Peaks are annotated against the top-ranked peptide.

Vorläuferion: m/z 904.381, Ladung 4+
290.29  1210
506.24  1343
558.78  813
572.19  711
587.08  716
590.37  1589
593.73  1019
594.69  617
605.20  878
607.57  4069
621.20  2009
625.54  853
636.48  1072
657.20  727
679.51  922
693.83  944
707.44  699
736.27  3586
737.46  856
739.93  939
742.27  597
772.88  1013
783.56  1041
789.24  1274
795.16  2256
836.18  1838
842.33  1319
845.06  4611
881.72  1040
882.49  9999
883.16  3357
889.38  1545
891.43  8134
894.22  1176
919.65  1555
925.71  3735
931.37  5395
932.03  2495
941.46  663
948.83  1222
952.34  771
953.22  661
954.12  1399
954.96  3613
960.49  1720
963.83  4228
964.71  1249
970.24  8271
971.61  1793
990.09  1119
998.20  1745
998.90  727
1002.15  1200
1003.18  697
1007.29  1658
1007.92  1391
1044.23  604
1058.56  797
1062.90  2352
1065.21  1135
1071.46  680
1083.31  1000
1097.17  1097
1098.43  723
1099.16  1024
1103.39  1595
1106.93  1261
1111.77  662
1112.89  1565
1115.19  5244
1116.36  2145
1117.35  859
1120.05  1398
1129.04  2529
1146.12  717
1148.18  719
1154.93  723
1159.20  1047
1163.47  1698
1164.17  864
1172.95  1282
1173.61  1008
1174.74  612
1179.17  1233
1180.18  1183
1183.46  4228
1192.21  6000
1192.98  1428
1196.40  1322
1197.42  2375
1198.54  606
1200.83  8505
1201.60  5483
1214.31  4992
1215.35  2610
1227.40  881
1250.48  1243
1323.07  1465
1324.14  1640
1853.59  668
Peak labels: 290.29 y2 +DR; 506.24 y4 +TD; 621.20 y5 +D; 736.27 y6 +D; 970.24 y8 +FS; 1083.31 y9 +L; 1197.42 y10 +N; 963.83 y17^2+; 1007.29 y18^2+ +S; 1071.46 y19^2+ +Q; 1129.04 y20^2+ +D; 1172.95 y21^2+ +S; 1200.83 y22^2+ +G; 1250.48 y23^2+ +V; 1002.15 b8; 1214.31 b10 +LV; 1058.56 b19^2+; 1159.20 b21^2+ +NS; 1323.07 b24^2+ +TNL; 952.34 y8-H2O; 954.96 y17-H2O^2+; 1120.05 y20-H2O^2+; 1098.43 b9-NH3; 1196.40 b10-H2O; 1115.19 b9 or b20^2+; 737.46 y6 isotope; 1003.18 b8 isotope; 1198.54 y10 isotope; 1215.35 b10 isotope
Proposed peptides: {"NM[+15.9949]LSYDFDLVGSDQSDPNTNSTNLFSDDTDDR": "98%"}
Modified residues: oxidation on M2 | Explained intensity: 35% | Bonds covered: 17 of 31 | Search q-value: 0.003 | Neutral mass: 3613.495 Da

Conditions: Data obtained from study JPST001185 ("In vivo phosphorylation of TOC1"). Origin (species): Arabidopsis thaliana. The proteins had been digested by trypsin. The instrument used was LTQ Orbitrap. Expect fragment mass errors of up to 0.5 m/z.